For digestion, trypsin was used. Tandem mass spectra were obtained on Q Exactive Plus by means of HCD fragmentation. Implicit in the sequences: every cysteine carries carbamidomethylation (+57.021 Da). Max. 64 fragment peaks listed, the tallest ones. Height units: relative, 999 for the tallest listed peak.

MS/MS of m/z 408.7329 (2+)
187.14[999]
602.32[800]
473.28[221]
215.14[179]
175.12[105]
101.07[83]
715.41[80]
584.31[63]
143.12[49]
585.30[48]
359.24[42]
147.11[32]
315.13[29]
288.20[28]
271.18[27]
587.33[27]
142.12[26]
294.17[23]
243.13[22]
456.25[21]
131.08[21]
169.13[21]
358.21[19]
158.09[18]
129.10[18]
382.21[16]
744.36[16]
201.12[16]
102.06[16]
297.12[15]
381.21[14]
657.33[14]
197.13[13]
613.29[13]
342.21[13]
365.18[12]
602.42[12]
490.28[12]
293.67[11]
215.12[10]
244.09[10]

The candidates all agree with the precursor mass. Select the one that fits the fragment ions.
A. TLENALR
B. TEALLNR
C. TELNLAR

A

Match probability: 99%
Peak assignments:
102.06: immonium E
158.09: y(1)-NH3
175.12: y(1)
187.14: a(2)
197.13: b(2)-H2O
215.14: b(2)
243.13: internal LE
244.09: internal EN
271.18: y(2)-NH3
288.20: y(2)
297.12: internal ENA-H2O
315.13: internal ENA
342.21: y(3)-NH3
358.21: y(6)²⁺
359.24: y(3)
456.25: y(4)-NH3
473.28: y(4)
584.31: y(5)-H2O
585.30: y(5)-NH3
602.32: y(5)
715.41: y(6)